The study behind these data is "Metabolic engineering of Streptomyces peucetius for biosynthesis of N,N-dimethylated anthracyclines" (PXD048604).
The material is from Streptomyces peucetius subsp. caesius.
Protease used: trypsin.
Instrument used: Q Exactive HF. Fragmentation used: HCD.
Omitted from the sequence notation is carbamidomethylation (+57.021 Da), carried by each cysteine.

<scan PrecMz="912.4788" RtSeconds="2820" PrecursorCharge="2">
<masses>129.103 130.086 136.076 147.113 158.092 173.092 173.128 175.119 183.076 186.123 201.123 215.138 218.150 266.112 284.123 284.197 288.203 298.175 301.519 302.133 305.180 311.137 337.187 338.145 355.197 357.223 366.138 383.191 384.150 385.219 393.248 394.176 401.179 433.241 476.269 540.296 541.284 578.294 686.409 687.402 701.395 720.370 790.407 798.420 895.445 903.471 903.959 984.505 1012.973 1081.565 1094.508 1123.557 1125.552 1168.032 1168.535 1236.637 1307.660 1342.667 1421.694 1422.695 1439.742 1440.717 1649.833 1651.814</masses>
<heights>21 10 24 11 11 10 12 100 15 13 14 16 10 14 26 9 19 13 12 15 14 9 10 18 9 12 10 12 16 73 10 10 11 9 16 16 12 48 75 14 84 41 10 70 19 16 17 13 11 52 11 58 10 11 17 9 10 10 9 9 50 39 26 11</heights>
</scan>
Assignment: LDRPPMNALDIAVQDR
Estimated probability: 99%
Monoisotopic mass: 1822.9360 Da; Precursor error: +3.9 ppm; Bond coverage: 7 of 15; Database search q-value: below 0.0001; Source protein: Enoyl-CoA hydratase-related protein (OGH68_25760, A0ABY6IED3); Order not fixed by the main ion series: L1-D2, P5-A8, L9-D10, A12-D15
Matched peaks: 175.12 is y1 | 701.40 is y6 | 1342.67 is y12 | 1439.74 is y13 | 720.37 is y13^2 | 798.42 is y14^2 | 385.22 is b3 | 895.45 is b8 | 1123.56 is b10 | 1236.64 is b11 | 1649.83 is b15 | 158.09 is y1-NH3 | 401.18 is y3-NH3 | 1422.70 is y13-NH3 | 201.12 is a2 | 357.22 is a3 | 903.47 is prec-H2O^2 | 903.96 is prec-NH3^2 | 284.20 is int. IAV